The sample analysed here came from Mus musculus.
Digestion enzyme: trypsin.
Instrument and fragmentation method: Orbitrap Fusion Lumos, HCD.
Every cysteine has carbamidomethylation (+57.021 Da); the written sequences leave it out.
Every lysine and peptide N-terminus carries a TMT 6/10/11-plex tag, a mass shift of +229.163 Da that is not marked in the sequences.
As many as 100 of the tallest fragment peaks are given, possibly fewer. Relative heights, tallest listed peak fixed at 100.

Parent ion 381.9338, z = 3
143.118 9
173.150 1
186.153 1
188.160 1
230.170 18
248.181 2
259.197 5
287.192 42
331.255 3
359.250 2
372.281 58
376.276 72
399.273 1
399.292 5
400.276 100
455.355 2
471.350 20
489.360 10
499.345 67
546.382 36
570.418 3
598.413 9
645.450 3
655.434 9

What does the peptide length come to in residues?
It has 7 residues.

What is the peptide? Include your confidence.
1. GIVVGIK, probability 99%

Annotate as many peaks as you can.
b2 at 400.276, y1 at 376.276, b3 at 499.345, a2 at 372.281, b1 at 287.192, y3 at 546.382, a3 at 471.350, cleaved tag at 230.170, y2 at 489.360, b5 at 655.434, b4 at 598.413, a1 at 259.197, a4 at 570.418, y4 at 645.450, y1-NH3 at 359.250

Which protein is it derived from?
Fructose-bisphosphate aldolase B (Aldob, Q91Y97), residues 102 to 108.

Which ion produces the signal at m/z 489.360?
The m/z 489.360 peak is y2, meaning the last 2 residues (IK), charge 1+.

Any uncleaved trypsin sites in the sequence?
None.